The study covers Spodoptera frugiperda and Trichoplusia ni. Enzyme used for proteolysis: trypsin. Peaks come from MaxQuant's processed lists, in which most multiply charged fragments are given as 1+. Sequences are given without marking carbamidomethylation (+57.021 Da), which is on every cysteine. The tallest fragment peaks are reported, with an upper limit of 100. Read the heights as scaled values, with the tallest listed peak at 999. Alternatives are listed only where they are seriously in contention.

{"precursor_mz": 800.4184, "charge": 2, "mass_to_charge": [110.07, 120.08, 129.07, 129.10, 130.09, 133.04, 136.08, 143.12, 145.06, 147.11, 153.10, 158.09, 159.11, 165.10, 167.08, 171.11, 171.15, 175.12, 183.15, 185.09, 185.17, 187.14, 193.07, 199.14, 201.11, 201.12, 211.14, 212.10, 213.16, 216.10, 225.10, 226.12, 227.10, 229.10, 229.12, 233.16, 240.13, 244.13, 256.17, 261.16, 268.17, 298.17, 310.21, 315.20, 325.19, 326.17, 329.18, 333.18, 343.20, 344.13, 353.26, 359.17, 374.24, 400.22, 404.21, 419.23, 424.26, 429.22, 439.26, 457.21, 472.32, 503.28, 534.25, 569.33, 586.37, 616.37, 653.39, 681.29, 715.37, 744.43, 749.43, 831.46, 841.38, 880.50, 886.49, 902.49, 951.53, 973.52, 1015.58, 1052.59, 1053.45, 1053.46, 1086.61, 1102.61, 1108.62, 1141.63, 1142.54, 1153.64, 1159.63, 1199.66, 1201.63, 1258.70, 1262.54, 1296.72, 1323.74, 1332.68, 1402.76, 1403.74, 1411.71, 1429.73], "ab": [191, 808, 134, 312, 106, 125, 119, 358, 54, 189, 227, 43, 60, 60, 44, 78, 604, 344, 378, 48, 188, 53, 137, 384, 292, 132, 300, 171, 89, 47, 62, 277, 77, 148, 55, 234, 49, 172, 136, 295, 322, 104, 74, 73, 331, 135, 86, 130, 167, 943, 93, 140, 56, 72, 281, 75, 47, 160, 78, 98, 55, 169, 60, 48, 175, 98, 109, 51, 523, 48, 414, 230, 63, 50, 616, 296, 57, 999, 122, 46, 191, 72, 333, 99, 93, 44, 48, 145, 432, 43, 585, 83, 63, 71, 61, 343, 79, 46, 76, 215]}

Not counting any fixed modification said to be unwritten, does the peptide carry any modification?
None to report.

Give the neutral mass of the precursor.
The neutral mass is 1598.822 Da, from (m/z − 1.00728) × 2.

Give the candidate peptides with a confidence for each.
GIPMDISHYNALLR
Probability correct: 0.99
Lower-ranked matches: none close

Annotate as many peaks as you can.
175.12 (y1) | 472.32 (y4) | 586.37 (y5) | 749.43 (y6) | 886.49 (y7) | 973.52 (y8) | 1086.61 (y9) | 1201.63 (y10) | 1332.68 (y11) | 1429.73 (y12) | 715.37 (y12^2+) | 171.11 (b2) | 268.17 (b3) | 158.09 (y1-NH3) | 1411.71 (y12-H2O) | 153.10 (b2-H2O) | 143.12 (a2) | 344.13 (int PMD) | 457.21 (int IPMD) | 110.07 (Imm-H) | 136.08 (Imm-Y)

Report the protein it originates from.
SFRICE_009650 (SFRICE_009650, A0A2H1WV81, Spodoptera frugiperda), residues 133 to 146 (other genes whose proteins hold it: 2).

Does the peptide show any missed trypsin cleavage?
Zero.

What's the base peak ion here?
m/z 973.52 is due to y8, that is, the last 8 residues (SHYNALLR), charge 1+.